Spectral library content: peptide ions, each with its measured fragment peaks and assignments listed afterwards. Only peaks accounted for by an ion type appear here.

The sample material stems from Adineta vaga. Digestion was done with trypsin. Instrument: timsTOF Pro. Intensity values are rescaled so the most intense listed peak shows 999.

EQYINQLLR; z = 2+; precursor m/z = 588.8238
240.10 38 b2-H2O
258.11 81 b2
277.16 24 int YI
355.23 26 int QLL
401.29 91 y3
403.16 60 b3-H2O
460.27 27 y7++
512.32 33 y4-NH3
529.35 154 y4
626.36 130 y5-NH3
643.39 999 y5
756.47 655 y6
758.34 77 b6-H2O
902.52 32 y7-NH3
919.53 674 y7
1030.56 45 y8-NH3
P(correct): 99%

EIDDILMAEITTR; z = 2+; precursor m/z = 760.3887
215.14 62 a2
358.16 44 b3
377.21 90 y3
455.18 348 b4-H2O
457.23 66 int IDDI
473.19 302 b4
490.30 125 y4
558.28 191 a5
568.26 193 b5-H2O
586.27 327 b5
619.34 219 y5
671.36 54 a6
681.35 119 b6-H2O
690.38 779 y6
699.36 193 b6
821.42 922 y7
830.40 86 b7
934.50 999 y8
1047.59 165 y9
1162.61 170 y10
1277.64 262 y11
P(correct): 99%